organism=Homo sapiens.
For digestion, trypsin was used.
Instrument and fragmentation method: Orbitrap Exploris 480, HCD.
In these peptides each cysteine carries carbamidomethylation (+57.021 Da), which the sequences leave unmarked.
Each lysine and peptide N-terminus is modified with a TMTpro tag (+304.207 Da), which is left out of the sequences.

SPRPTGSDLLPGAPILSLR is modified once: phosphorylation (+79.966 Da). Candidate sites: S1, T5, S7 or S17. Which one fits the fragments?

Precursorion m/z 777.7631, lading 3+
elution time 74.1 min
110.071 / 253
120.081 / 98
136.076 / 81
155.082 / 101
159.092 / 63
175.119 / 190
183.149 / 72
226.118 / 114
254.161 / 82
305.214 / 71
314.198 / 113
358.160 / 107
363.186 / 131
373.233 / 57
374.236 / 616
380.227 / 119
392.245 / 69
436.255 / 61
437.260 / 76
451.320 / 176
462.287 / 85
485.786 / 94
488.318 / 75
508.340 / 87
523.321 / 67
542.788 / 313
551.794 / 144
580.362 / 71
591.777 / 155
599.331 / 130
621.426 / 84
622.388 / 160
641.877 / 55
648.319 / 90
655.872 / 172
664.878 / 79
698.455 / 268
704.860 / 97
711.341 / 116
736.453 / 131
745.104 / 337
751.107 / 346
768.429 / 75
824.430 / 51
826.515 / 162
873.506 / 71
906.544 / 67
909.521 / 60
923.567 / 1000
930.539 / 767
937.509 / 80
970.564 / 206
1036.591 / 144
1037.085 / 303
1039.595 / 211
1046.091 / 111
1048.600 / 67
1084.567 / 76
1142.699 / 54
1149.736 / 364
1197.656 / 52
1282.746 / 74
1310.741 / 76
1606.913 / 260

Fits S1, not T5: b3^2 at 363.186, y18^2 at 930.539 and y16 at 1606.913. The modification must be on S1, not on S7, to fit b3^2 at 363.186, y18^2 at 930.539 and y16 at 1606.913. The signal assigned to y6 at 698.455, y9 at 923.567 and y11 at 1149.736 is compatible with S1 and not with S17. site: S1 | peptide: S[+79.9663]PRPTGSDLLPGAPILSLR.

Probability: 0.99
Fragment ions:
155.082: int. PG
175.119: y1
226.118: int. PGA
254.161: int. PR
305.214: intact tag
314.198: b3-H3PO4^2
363.186: b3^2
436.255: int. PGAPI
462.287: y9^2
488.318: y4
542.788: b8-H3PO4^2
591.777: b8^2
599.331: b9-H3PO4^2
648.319: b9^2
655.872: b10-H3PO4^2
698.455: y6
704.860: b10^2
745.104: precursor-H3PO4^3
768.429: b13-H3PO4^2
826.515: y8
906.544: y9-NH3
923.567: y9
930.539: y18^2
1084.567: b8-H3PO4
1149.736: y11
1197.656: b9-H3PO4
1310.741: b10-H3PO4
1606.913: y16